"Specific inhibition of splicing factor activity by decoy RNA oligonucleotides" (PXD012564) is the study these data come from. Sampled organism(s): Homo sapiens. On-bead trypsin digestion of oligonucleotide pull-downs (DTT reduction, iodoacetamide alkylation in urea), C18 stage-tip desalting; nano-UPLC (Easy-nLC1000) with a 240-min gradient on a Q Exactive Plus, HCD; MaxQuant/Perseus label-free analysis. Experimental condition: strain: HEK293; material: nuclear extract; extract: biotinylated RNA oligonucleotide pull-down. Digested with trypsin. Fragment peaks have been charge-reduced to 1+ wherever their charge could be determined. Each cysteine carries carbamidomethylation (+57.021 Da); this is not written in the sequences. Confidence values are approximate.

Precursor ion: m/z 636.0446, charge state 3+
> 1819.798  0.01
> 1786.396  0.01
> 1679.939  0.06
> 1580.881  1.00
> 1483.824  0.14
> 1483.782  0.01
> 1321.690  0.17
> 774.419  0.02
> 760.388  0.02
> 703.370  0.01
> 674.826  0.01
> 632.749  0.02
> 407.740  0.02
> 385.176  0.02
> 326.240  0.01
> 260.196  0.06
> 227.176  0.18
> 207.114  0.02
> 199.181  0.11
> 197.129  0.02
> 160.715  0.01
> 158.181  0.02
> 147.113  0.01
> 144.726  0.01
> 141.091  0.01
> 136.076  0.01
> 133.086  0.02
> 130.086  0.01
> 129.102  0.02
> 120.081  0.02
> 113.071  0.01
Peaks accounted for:
  147.11 y1
  260.20 y2
  1483.82 y13
  1580.88 y14
  1679.94 y15
  227.18 b2
  326.24 b3
  129.10 y1-H2O
  130.09 y1-NH3
  199.18 a2
  197.13 internal VP
Candidate sequences:
* LLVPPLCIRPSVVSDLK (fairly high, 90%)
Modified residues: only the fixed ones; Precursor mass error: -0.1 ppm; Intensity explained: 77%; Bonds covered: 5 of 16; Source protein: DNA-directed RNA polymerase III subunit RPC1 (POLR3A, O14802); Location: 255-271; Organism: Homo sapiens; Observed mass: 1905.112 Da